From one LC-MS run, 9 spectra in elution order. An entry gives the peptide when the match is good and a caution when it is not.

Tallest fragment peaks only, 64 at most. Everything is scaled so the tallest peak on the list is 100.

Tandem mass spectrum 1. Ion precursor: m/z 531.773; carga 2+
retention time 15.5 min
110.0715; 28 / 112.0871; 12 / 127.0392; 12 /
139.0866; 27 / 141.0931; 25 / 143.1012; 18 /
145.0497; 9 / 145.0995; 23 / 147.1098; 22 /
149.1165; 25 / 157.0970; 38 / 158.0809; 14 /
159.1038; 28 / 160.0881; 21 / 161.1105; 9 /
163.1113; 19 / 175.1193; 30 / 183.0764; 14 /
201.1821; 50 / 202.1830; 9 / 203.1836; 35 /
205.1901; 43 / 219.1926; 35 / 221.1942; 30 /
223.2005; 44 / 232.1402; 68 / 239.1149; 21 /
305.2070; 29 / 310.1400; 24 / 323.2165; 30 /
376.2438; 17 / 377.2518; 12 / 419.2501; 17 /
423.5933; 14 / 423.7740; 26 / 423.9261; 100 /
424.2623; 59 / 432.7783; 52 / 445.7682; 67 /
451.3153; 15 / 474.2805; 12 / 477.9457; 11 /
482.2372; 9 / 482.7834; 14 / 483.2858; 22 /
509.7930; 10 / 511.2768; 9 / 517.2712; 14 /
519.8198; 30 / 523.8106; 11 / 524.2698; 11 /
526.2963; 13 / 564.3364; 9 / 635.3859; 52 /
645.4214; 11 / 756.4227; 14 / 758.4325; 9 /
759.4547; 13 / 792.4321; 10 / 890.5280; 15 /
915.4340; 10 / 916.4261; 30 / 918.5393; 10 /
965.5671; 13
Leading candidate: none found

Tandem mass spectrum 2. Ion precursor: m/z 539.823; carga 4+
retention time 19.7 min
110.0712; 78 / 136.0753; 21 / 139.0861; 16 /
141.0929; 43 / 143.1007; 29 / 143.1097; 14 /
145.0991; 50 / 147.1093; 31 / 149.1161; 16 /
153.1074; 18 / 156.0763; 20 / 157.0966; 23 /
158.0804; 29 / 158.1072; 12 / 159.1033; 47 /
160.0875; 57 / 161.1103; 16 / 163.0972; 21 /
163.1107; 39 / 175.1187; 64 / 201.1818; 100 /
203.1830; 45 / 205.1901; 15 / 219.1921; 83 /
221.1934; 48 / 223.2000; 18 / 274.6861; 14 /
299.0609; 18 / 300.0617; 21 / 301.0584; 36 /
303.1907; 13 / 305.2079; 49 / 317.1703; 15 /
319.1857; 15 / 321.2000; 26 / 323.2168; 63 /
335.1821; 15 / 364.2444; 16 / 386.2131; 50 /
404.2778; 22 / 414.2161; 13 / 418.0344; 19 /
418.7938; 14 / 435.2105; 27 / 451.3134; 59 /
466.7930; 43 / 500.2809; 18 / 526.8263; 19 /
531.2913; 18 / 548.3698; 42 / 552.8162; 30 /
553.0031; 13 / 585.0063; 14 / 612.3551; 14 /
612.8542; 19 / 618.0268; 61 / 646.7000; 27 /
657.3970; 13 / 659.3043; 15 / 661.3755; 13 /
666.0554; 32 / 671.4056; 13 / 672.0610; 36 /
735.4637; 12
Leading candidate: (+304.21)-VK(+304.21)TDGDK(+304.21)PVER
Reliability: medium, 65%
Other contenders: another sequence or form, very low, 35%
Peak assignments:
110.0712; 78 ? / 136.0753; 21 ? / 139.0861; 16 ? /
141.0929; 43 ? / 143.1007; 29 ? / 143.1097; 14 ? /
145.0991; 50 ? / 147.1093; 31 ? / 149.1161; 16 ? /
153.1074; 18 ? / 156.0763; 20 ? / 157.0966; 23 ? /
158.0804; 29 ? / 158.1072; 12 ? / 159.1033; 47 ? /
160.0875; 57 ? / 161.1103; 16 ? / 163.0972; 21 ? /
163.1107; 39 ? / 175.1187; 64 y1 / 201.1818; 100 ? /
203.1830; 45 ? / 205.1901; 15 ? / 219.1921; 83 ? /
221.1934; 48 ? / 223.2000; 18 ? / 274.6861; 14 ? /
299.0609; 18 ? / 300.0617; 21 ? / 301.0584; 36 ? /
303.1907; 13 ? / 305.2079; 49 ? / 317.1703; 15 ? /
319.1857; 15 ? / 321.2000; 26 ? / 323.2168; 63 ? /
335.1821; 15 ? / 364.2444; 16 ? / 386.2131; 50 ? /
404.2778; 22 b1 / 414.2161; 13 ? / 418.0344; 19 ? /
418.7938; 14 b2(2+) / 435.2105; 27 ? / 451.3134; 59 ? /
466.7930; 43 y5(2+) / 500.2809; 18 y4 / 526.8263; 19 b4(2+) /
531.2913; 18 ? / 548.3698; 42 ? / 552.8162; 30 y7(2+) /
553.0031; 13 b7(3+) / 585.0063; 14 y10(3+) / 612.3551; 14 ? /
612.8542; 19 b6(2+) / 618.0268; 61 ? / 646.7000; 27 ? /
657.3970; 13 ? / 659.3043; 15 ? / 661.3755; 13 ? /
666.0554; 32 ? / 671.4056; 13 ? / 672.0610; 36 ? /
735.4637; 12 ?

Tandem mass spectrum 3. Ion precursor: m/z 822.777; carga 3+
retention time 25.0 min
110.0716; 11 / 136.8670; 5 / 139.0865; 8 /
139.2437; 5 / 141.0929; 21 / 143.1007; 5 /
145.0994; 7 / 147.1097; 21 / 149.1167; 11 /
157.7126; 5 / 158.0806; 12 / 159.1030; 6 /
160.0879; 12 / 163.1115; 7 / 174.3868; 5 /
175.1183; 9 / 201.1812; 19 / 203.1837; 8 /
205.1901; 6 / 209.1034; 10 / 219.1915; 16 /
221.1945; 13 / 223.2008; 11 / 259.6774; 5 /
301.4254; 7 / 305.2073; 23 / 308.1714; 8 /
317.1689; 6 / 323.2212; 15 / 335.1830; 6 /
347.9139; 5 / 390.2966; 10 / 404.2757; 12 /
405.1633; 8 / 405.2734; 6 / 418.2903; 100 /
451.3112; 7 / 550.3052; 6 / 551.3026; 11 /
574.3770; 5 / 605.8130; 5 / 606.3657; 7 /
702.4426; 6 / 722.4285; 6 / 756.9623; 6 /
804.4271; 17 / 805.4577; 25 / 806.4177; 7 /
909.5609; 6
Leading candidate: none found

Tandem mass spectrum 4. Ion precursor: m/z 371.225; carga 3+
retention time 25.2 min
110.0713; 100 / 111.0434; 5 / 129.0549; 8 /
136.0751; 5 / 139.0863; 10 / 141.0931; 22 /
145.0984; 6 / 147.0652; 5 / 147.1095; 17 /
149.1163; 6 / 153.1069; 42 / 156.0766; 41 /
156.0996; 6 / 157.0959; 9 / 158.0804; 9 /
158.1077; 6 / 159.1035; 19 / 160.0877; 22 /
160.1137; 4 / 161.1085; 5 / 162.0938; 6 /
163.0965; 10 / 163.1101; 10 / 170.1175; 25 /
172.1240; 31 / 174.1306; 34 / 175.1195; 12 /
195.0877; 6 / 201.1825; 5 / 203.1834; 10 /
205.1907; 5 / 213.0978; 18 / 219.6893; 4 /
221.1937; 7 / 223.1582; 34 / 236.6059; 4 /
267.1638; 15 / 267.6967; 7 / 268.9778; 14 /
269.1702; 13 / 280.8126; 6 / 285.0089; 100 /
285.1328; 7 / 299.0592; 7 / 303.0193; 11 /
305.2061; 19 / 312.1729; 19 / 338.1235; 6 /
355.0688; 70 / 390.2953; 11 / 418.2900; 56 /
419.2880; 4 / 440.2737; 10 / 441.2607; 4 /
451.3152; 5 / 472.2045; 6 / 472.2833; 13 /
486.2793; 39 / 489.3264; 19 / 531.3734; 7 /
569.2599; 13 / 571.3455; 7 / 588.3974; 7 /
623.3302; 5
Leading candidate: unassigned

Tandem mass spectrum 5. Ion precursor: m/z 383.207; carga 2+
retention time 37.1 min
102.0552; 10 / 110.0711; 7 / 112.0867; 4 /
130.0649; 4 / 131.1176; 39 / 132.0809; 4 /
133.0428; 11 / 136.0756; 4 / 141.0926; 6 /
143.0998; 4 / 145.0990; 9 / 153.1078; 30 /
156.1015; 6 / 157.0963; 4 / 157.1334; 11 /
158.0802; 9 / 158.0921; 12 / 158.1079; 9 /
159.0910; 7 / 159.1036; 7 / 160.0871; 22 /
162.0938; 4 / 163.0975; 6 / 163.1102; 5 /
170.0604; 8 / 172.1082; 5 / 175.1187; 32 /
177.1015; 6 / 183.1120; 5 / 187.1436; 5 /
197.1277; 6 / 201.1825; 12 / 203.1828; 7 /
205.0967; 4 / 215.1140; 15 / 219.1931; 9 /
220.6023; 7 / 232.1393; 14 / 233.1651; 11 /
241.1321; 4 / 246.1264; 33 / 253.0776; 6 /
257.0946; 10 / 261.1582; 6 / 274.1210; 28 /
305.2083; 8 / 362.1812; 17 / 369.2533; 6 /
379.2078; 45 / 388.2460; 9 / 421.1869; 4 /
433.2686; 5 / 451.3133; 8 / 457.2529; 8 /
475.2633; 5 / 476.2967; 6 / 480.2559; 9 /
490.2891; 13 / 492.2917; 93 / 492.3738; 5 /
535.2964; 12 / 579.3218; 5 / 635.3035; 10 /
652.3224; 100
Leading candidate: none found

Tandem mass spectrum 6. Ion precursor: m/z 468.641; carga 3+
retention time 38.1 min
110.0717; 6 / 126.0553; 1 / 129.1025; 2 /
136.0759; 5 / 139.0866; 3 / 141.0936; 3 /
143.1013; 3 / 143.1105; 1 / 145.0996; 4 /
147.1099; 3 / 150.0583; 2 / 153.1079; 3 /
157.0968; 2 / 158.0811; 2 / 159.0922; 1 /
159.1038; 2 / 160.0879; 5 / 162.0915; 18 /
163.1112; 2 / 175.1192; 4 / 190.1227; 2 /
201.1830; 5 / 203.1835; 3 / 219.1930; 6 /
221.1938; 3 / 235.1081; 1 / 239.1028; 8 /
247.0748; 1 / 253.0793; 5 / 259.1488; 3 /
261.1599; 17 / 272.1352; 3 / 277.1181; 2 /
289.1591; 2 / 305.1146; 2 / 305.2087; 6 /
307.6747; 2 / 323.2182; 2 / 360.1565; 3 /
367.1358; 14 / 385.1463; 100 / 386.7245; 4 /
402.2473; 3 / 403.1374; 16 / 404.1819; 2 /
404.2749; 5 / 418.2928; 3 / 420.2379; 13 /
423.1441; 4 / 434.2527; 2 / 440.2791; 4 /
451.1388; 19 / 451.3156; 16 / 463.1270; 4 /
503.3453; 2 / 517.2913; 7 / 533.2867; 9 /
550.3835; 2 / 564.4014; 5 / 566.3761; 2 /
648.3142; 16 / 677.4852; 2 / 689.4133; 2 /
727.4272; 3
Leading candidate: (+304.21)-DPPILIK(+304.21)
Reliability: medium, 75%
Other contenders: another sequence or form, very low, 25%
Peak assignments:
110.0717; 6 ? / 126.0553; 1 ? / 129.1025; 2 ? /
136.0759; 5 ? / 139.0866; 3 ? / 141.0936; 3 ? /
143.1013; 3 ? / 143.1105; 1 ? / 145.0996; 4 ? /
147.1099; 3 ? / 150.0583; 2 ? / 153.1079; 3 ? /
157.0968; 2 ? / 158.0811; 2 ? / 159.0922; 1 ? /
159.1038; 2 ? / 160.0879; 5 ? / 162.0915; 18 ? /
163.1112; 2 ? / 175.1192; 4 ? / 190.1227; 2 ? /
201.1830; 5 ? / 203.1835; 3 ? / 219.1930; 6 ? /
221.1938; 3 ? / 235.1081; 1 ? / 239.1028; 8 ? /
247.0748; 1 ? / 253.0793; 5 ? / 259.1488; 3 ? /
261.1599; 17 ? / 272.1352; 3 ? / 277.1181; 2 ? /
289.1591; 2 ? / 305.1146; 2 ? / 305.2087; 6 ? /
307.6747; 2 ? / 323.2182; 2 ? / 360.1565; 3 ? /
367.1358; 14 ? / 385.1463; 100 ? / 386.7245; 4 ? /
402.2473; 3 ? / 403.1374; 16 ? / 404.1819; 2 ? /
404.2749; 5 ? / 418.2928; 3 ? / 420.2379; 13 b1 /
423.1441; 4 ? / 434.2527; 2 ? / 440.2791; 4 ? /
451.1388; 19 ? / 451.3156; 16 y1 / 463.1270; 4 ? /
503.3453; 2 ? / 517.2913; 7 b2 / 533.2867; 9 ? /
550.3835; 2 ? / 564.4014; 5 y2 / 566.3761; 2 ? /
648.3142; 16 ? / 677.4852; 2 y3 / 689.4133; 2 ? /
727.4272; 3 b4

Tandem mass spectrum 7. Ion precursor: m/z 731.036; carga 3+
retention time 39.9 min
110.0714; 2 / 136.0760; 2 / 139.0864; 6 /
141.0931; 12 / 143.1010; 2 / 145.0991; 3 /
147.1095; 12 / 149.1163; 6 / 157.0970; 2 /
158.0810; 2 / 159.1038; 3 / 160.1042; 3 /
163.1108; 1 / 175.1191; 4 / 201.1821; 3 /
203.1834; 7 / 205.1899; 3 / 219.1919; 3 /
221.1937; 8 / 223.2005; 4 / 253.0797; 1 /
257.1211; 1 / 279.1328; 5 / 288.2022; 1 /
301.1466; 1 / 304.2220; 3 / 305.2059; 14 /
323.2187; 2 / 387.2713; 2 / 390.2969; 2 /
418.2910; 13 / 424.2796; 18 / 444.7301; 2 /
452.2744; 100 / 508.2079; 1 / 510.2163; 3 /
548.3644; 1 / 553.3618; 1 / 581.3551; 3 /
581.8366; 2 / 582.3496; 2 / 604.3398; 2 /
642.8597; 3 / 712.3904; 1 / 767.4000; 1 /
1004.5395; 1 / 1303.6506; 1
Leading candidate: unidentified

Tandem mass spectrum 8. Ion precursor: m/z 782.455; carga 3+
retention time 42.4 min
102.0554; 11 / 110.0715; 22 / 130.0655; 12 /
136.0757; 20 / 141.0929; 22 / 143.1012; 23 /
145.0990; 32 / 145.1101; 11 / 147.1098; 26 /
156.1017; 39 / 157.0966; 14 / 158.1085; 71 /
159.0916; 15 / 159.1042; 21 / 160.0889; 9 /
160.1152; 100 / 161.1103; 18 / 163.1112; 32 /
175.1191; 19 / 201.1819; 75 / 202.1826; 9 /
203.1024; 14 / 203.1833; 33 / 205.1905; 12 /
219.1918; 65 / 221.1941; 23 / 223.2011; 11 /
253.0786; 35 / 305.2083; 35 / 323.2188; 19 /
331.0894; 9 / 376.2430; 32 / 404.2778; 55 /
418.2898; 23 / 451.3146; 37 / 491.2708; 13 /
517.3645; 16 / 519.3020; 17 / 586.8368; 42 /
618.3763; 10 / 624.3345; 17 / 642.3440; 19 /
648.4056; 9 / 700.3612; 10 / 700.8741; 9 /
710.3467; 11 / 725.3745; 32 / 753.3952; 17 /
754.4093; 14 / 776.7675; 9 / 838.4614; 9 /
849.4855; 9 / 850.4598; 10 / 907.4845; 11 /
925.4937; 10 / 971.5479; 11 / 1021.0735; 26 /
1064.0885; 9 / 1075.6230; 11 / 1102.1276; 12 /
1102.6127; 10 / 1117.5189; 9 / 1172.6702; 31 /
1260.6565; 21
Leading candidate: (+304.21)-VIMAEELENK(+304.21)EK(+304.21)
Reliability: very low, 35%
Other contenders: another sequence or form, medium, 65%
Peak assignments:
102.0554; 11 immonium E / 110.0715; 22 ? / 130.0655; 12 ? /
136.0757; 20 ? / 141.0929; 22 ? / 143.1012; 23 ? /
145.0990; 32 ? / 145.1101; 11 ? / 147.1098; 26 ? /
156.1017; 39 ? / 157.0966; 14 ? / 158.1085; 71 ? /
159.0916; 15 ? / 159.1042; 21 ? / 160.0889; 9 ? /
160.1152; 100 ? / 161.1103; 18 ? / 163.1112; 32 ? /
175.1191; 19 ? / 201.1819; 75 ? / 202.1826; 9 ? /
203.1024; 14 ? / 203.1833; 33 ? / 205.1905; 12 ? /
219.1918; 65 ? / 221.1941; 23 ? / 223.2011; 11 ? /
253.0786; 35 ? / 305.2083; 35 ? / 323.2188; 19 ? /
331.0894; 9 ? / 376.2430; 32 ? / 404.2778; 55 b1 /
418.2898; 23 ? / 451.3146; 37 y1 / 491.2708; 13 ? /
517.3645; 16 b2 / 519.3020; 17 ? / 586.8368; 42 ? /
618.3763; 10 ? / 624.3345; 17 ? / 642.3440; 19 ? /
648.4056; 9 b3 / 700.3612; 10 ? / 700.8741; 9 ? /
710.3467; 11 ? / 725.3745; 32 ? / 753.3952; 17 ? /
754.4093; 14 ? / 776.7675; 9 precursor-17(3+) / 838.4614; 9 ? /
849.4855; 9 y9(2+) / 850.4598; 10 ? / 907.4845; 11 ? /
925.4937; 10 ? / 971.5479; 11 y11(2+) / 1021.0735; 26 ? /
1064.0885; 9 ? / 1075.6230; 11 ? / 1102.1276; 12 ? /
1102.6127; 10 ? / 1117.5189; 9 ? / 1172.6702; 31 ? /
1260.6565; 21 ?

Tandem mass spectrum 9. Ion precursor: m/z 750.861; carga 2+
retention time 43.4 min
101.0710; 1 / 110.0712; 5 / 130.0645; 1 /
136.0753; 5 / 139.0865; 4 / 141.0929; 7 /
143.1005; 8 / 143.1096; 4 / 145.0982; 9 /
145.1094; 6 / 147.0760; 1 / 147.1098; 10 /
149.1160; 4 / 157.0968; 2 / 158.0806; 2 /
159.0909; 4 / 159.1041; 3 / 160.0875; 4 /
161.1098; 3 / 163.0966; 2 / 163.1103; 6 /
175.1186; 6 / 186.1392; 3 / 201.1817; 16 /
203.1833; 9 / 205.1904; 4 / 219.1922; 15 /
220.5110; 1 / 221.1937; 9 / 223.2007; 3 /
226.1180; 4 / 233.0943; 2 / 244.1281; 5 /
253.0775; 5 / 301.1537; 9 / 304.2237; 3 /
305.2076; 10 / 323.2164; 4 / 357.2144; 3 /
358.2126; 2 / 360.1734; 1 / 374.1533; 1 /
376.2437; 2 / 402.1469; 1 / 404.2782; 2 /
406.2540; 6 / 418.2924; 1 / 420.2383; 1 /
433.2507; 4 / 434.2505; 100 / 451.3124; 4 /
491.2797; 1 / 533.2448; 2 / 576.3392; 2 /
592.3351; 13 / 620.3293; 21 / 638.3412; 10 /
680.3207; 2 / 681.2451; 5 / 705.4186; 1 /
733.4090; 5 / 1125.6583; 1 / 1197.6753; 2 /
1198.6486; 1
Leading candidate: unidentified

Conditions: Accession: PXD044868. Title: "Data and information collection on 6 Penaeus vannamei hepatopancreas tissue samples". Taxon: Penaeus vannamei. Recorded for this sample: material: hepatopancreas; treatment: white spot syndrome virus infection; time: 12 h post infection. The proteins were cleaved with trypsin. The mass spectrometer used for acquisition was Q Exactive HF.